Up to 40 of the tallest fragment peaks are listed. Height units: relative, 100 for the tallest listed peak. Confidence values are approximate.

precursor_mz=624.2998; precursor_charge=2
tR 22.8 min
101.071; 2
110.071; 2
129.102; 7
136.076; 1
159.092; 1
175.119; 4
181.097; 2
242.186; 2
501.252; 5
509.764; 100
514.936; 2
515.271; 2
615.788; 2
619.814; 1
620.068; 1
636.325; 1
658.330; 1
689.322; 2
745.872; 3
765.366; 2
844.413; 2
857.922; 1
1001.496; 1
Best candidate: NDPREQFWR [99%]
Mods: none | Formula: C55H78N18O16 | Bonds covered: 4 of 8 | Protein match: Glycosyl transferase family 8 (Amuc_0753, B2UQ54) | Position in protein: 232-240 | Protein's organism: Akkermansia muciniphila | Observed mass: 1246.585 Da | Residues whose order the peaks leave open: N1-D2, P3-R4, Q6-W8
What each peak is:
mz,ion
175.119,y_1
636.325,y_4
765.366,y_5
509.764,y_7^2
1001.496,y_7-NH3
501.252,y_7-NH3^2
615.788,p-NH3^2
658.330,PREQF internal
844.413,PREQFW internal
101.071,Imm-Q
159.092,Imm-W

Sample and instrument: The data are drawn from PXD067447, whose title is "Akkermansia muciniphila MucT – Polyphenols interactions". The biological material was derived from Akkermansia muciniphila ATCC BAA-835. Sample conditions: strain: MucT (ATCC BAA-835); material: cells; medium: basal medium; treatment: vehicle control; time: 12 h. The peptides come from proteins digested with trypsin. Tandem mass spectra were obtained on Orbitrap Exploris 480 by means of HCD fragmentation.